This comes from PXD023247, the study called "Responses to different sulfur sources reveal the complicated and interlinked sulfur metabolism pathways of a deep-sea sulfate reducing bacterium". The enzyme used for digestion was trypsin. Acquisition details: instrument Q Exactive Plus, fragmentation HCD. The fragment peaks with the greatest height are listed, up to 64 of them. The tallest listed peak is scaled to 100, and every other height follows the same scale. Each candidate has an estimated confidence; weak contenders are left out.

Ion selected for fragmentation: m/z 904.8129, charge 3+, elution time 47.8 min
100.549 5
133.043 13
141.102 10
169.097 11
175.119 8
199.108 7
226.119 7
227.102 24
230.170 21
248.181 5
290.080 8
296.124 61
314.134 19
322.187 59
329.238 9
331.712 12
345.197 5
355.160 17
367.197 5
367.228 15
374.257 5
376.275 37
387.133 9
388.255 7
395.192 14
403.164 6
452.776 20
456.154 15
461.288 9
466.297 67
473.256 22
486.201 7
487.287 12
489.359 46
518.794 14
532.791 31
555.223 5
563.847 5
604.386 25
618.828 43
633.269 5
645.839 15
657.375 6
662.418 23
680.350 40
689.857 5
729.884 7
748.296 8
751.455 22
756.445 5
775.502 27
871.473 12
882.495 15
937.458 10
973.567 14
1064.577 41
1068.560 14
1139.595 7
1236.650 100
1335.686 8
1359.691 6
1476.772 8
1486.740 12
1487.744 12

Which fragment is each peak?
376.275 is y(1), 489.359 is y(2), 604.386 is y(3), 751.455 is y(4), 882.495 is y(5), 1068.560 is y(7), 1139.595 is y(8), 1236.650 is y(9), 618.828 is y(9)++, 367.228 is b(1), 466.297 is b(2), 662.418 is b(4), 331.712 is b(4)++, 775.502 is b(5), 388.255 is b(5)++, 452.776 is b(6)++, 1064.577 is b(7), 532.791 is b(7)++, 645.839 is b(9)++, 1476.772 is b(11), 1359.691 is b(10)-H2O, 680.350 is b(10)-H2O++, 729.884 is b(11)-H2O++, 141.102 is internal-PA-CO, 169.097 is internal-PA, 199.108 is internal-PE-CO, 226.119 is internal-PAG, 227.102 is internal-PE, 290.080 is internal-EC(cam), 296.124 is internal-PES-H2O, 314.134 is internal-PES, 355.160 is internal-PAGE, 387.133 is internal-EC(cam)P, 403.164 is internal-IEC(cam), 486.201 is internal-PAGEM, 633.269 is internal-PAGEMF, 133.043 is immonium C(cam), 230.170 is whole tag

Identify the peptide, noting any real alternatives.
  (tmt)-HVPVIEC(cam)PESVPAGEMFDIK(tmt) [99%]